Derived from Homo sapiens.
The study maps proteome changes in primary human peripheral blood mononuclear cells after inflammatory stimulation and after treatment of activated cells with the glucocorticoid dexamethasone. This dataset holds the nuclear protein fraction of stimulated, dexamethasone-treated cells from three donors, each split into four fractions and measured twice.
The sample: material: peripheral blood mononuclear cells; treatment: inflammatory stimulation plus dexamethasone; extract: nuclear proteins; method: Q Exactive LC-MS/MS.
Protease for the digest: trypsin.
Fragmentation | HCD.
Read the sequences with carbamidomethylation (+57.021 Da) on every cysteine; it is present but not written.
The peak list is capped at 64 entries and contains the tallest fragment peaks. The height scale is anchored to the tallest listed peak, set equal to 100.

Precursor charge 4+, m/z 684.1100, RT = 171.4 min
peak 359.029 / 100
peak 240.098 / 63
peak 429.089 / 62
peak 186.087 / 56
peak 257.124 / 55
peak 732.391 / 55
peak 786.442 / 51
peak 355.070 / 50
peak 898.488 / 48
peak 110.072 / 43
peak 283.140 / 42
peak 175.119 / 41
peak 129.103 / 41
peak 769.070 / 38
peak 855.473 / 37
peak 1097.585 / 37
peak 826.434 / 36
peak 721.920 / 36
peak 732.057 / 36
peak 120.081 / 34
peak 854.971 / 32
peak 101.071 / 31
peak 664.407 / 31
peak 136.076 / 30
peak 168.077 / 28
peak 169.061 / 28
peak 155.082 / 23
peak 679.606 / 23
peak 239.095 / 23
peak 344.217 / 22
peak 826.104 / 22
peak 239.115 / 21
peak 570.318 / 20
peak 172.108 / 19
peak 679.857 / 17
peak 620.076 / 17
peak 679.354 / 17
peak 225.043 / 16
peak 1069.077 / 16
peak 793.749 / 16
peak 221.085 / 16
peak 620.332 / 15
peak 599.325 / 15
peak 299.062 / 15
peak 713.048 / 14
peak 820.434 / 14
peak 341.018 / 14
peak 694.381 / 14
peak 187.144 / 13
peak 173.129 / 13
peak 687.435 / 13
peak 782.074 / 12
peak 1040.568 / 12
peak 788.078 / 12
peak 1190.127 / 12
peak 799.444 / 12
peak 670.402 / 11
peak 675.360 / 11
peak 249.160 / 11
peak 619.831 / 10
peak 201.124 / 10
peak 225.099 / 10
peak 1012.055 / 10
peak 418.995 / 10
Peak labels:
175.119,y1
687.435,y6
344.217,y6++
664.407,y12++
721.920,y13++
786.442,y14++
854.971,y15++
570.318,y15+++
898.488,y16++
599.325,y16+++
1012.055,y19++
1040.568,y20++
1069.077,y21++
713.048,y21+++
1097.585,y22++
732.057,y22+++
1190.127,y24++
793.749,y24+++
826.104,y25+++
619.831,y25++++
186.087,b2
257.124,b3
670.402,y6-NH3
799.444,y7-NH3
168.077,b2-H2O
169.061,b2-NH3
239.115,b3-H2O
240.098,b3-NH3
101.071,a1
679.354,precursor-H2O++++
679.606,precursor-NH3++++
155.082,int PG
173.129,int LS-CO
201.124,int LS
225.099,int SH
283.140,int PGQ
110.072,imm H
620.076,y25++++ isotope
620.332,y25++++ 2nd isotope
679.857,precursor-NH3++++ isotope
732.391,y22+++ isotope
826.434,y25+++ isotope
855.473,y15++ isotope
Putative peptide: QGAPGQGGGGGLSHEDTLALLEGLVSRR with an M+1 precursor (0.90)
Modifications: none | Molecular formula: C114H190N38O40 | Monoisotopic mass: 2731.4002 Da | Taxon: Homo sapiens | Neutral mass: 2732.411 Da (M+1 peak)